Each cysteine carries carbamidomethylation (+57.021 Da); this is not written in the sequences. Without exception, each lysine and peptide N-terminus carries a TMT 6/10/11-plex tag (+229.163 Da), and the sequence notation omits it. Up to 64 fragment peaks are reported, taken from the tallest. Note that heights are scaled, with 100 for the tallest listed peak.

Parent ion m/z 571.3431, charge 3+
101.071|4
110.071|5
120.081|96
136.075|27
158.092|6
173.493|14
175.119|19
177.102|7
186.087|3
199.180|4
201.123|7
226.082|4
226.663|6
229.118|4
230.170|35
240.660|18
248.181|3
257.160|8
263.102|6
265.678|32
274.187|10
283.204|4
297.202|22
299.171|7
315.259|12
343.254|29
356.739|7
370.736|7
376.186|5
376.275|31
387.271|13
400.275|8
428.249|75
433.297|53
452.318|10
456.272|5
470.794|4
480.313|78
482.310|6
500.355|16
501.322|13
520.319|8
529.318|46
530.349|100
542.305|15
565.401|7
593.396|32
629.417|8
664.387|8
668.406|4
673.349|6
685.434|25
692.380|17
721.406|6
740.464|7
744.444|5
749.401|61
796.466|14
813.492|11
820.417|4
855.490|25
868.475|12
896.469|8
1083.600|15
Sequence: LHLFDIDVPGK, probability 99%
PTMs: only the fixed ones | Molecular formula: C75[13C]8H132N16[15N]2O20 | Precursor mass error: +0.0 ppm | Backbone bonds with an ion: 10 of 10 | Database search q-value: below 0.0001 | Measured neutral mass: 1711.007 Da | Order not fixed by the main ion series: none
Annotated peaks:
| m/z | ion |
|---|---|
| 376.275 | y1 |
| 433.297 | y2 |
| 530.349 | y3 |
| 265.678 | y3++ |
| 629.417 | y4 |
| 744.444 | y5 |
| 343.254 | b1 |
| 480.313 | b2 |
| 240.660 | b2++ |
| 593.396 | b3 |
| 297.202 | b3++ |
| 740.464 | b4 |
| 370.736 | b4++ |
| 855.490 | b5 |
| 428.249 | b5++ |
| 1083.600 | b7 |
| 542.305 | b7++ |
| 315.259 | a1 |
| 452.318 | a2 |
| 565.401 | a3 |
| 201.123 | int. DI-CO |
| 229.118 | int. DI |
| 263.102 | int. FD |
| 376.186 | int. LFD |
| 110.071 | H immonium |
| 120.081 | F immonium |
| 230.170 | whole tag |
Likely interfering peptide: LGEYGFQNALIVR, 3+, precursor 570.32. Ions: y1 175.119, y2 274.187, y3 387.271, b2 400.275, y4 500.355, b3 529.318, y6 685.434, b4 692.380, b5 749.401, y7 813.492, b6 896.469

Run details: The sample is from Sus scrofa domesticus. Conditions of this sample: strain: Large White; material: myocardial tissue. Enzyme used for proteolysis: trypsin. Spectra from Orbitrap Fusion, fragmentation method HCD.